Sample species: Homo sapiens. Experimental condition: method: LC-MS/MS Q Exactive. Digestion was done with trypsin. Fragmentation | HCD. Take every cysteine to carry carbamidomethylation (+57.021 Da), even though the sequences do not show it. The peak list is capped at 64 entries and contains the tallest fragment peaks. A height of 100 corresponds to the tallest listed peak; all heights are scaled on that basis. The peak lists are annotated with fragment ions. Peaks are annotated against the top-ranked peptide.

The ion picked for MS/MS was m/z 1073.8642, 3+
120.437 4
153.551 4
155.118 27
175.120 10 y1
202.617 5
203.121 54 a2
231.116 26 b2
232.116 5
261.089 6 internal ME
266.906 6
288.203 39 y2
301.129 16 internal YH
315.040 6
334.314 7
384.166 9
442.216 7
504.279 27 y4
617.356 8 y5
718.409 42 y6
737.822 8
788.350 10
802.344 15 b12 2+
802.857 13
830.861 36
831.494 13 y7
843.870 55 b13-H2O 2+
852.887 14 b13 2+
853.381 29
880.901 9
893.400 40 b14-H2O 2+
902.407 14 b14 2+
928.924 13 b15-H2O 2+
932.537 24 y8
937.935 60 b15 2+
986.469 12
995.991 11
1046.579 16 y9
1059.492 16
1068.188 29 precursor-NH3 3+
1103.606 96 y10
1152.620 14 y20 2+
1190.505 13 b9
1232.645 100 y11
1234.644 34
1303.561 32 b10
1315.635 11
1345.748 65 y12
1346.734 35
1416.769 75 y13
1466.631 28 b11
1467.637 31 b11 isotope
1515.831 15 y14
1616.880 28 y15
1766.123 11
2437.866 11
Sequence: VMEETYYHHIYHTVAIEGNTLTLSEIR (confidence 99%)
Monoisotopic mass: 3218.5706 Da; Mass error: +0.0 ppm; Cleavages seen: 19 of 26; Source protein: Protein adenylyltransferase FICD (FICD, Q9BVA6); Protein's organism: Homo sapiens